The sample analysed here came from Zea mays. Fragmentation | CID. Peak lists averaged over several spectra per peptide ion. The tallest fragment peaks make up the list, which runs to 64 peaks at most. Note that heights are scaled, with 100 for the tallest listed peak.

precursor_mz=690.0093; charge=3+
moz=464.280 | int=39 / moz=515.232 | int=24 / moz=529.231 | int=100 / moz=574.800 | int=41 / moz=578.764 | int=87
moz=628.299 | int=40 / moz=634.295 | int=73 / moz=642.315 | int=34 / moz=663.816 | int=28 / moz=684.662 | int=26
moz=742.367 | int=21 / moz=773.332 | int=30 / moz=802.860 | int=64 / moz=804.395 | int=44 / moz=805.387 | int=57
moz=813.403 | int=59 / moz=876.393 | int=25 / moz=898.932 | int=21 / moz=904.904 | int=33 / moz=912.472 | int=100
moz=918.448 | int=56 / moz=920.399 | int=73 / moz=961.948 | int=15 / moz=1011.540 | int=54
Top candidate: RDPSSETFHVVAYDFGIK
Assignment confidence: 99%
Calculated monoisotopic mass: 2067.0062 Da | Bond coverage: 10 of 17 | Stretches of unproven order: R1-D2, P3-T7, Y13-D14, I17-K18
Annotated peaks: y4 (464.280), y6 (742.367), y7 (813.403), y8 (912.472), y9 (1011.540), y10^2 (574.800), y16^2 (898.932), b7 (773.332), b8 (920.399), b9^2 (529.231), b10^2 (578.764), b11^2 (628.299), b12^2 (663.816), b14^2 (802.860), b15^2 (876.393), b16^2 (904.904)